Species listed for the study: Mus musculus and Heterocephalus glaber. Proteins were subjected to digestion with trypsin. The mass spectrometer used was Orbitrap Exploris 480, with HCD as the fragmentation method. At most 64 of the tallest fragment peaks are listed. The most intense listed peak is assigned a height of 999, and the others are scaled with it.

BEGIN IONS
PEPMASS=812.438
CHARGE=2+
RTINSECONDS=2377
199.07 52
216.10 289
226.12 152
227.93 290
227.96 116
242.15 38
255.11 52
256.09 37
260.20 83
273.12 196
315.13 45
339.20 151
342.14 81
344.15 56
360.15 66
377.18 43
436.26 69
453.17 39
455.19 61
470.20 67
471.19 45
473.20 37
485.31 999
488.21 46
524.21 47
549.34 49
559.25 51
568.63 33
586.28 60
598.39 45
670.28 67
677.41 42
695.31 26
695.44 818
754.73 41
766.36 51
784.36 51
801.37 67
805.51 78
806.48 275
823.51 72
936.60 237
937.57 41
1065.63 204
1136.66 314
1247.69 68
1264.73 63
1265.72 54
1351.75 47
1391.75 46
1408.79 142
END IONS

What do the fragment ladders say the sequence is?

The precursor has m/z 812.438 and charge 2+, which gives a neutral mass of 1622.861 Da.

y series, read from the C-terminus, starting from water plus a proton (19.018):
y2 260.20: +241.18 = a mass that would fit K + L/I
y4 485.31: +225.11 = a mass that would fit P + Q
y5 598.39: +113.08 = L/I
y6 695.44: +97.05 = P
y7 823.51: +128.07 = Q
y8 936.60: +113.09 = L/I
y9 1065.63: +129.03 = E
y10 1136.66: +71.03 = A
y11 1264.73: +128.07 = Q
y12 1351.75: +87.02 = S
y13 1408.79: +57.04 = G
Taking the last y ion from MH+ leaves 215.08 = a mass that would fit N + T, or Q + S

b ions read from the N-terminal end; the starting point is a proton (1.007):
b2 216.10: +215.09 = a mass that would fit N + T, or Q + S
b3 273.12: +57.02 = G
b4 360.15: +87.03 = S
b5 488.21: +128.06 = Q
b6 559.25: +71.04 = A
b8 801.37: +242.12 = a mass that would fit E + L/I, or K + N, or N + Q

That gives [gap 215.09]GSQAELQPL[gap 225.11][gap 241.18]; these steps do not settle the rest. I and L are not distinguished.

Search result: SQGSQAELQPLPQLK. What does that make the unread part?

Gap 215.09 -> SQ (215.091)
Gap 225.11 -> PQ (225.111)
Gap 241.18 -> LK (241.179)
Total: 1622.863 Da calculated, 1622.861 Da from the precursor.

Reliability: very high, 99%
Peaks accounted for:
ion	m/z
y4	485.31
y6	695.44
y10	1136.66
b2	216.10
y7-NH3	806.48
y8	936.60
y9	1065.63
b3	273.12
int(QP)	226.12
int(LQP)	339.20
y13	1408.79
y2	260.20
b4-H2O	342.14
y7	823.51
int(QPLP)	436.26
y11-NH3	1247.69
b8	801.37
b5-H2O	470.20
b7-H2O	670.28
b4	360.15
y11	1264.73
int(GSQA)	344.15
b3-H2O	255.11
b2-NH3	199.07
b6	559.25
int(PLPQL)	549.34
y12	1351.75
y13-NH3	1391.75
b5	488.21
b5-NH3	471.19
y5	598.39
int(LQ)	242.15
b3-NH3	256.09